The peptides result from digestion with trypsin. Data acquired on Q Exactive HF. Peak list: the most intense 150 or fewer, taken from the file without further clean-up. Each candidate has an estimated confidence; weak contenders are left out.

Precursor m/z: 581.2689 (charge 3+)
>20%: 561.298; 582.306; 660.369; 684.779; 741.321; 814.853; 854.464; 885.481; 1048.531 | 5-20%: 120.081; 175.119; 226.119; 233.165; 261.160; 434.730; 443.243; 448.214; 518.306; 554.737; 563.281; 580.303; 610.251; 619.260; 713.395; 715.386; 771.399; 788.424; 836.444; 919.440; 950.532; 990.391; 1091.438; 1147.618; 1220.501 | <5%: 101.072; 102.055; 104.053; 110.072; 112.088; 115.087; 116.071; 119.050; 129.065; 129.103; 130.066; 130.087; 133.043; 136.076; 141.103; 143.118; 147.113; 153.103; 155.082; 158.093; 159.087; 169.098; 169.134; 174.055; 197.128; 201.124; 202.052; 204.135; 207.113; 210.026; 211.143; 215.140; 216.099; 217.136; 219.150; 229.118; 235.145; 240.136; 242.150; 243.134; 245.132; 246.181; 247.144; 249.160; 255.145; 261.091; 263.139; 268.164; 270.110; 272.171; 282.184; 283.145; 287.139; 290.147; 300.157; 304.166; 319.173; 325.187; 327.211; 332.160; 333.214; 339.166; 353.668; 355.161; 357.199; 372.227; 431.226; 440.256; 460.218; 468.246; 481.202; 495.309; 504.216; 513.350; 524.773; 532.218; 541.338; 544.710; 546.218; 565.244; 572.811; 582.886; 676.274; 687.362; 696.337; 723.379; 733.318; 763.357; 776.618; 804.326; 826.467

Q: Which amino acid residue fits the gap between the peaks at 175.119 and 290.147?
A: The spacing of 115.028 matches aspartate (D), whose residue mass is 115.027.

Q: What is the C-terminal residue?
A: Arginine, written R.

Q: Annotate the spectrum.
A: immonium E at 102.055; immonium M at 104.053; immonium R-NH3 at 112.088; immonium F at 120.081; y(1)-NH3 at 158.093; y(1) at 175.119; int. LM-CO at 217.136; a(2) at 233.165; int. LM at 245.132; int. ME at 261.091; b(2) at 261.160; y(2) at 290.147; y(5)++ at 353.668; y(8)++ at 504.216; int. DEMR at 532.218; y(9)++ at 554.737; y(10)-H2O++ at 610.251; y(10)++ at 619.260; y(11)++ at 684.779; y(12)++ at 741.321; y(6)-NH3 at 804.326; y(13)++ at 814.853; y(8)-NH3 at 990.391; y(9)-NH3 at 1091.438

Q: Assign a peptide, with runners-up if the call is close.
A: LFLMETGEDEMRDR [confident]
Probable second peptide in the scan: SPEKGELLPQVLESGR (3+, m/z 580.32): y(3) at 319.173; y(4) at 448.214; y(5) at 561.298; y(6) at 660.369; y(7) at 788.424; b(8) at 854.464; y(8) at 885.481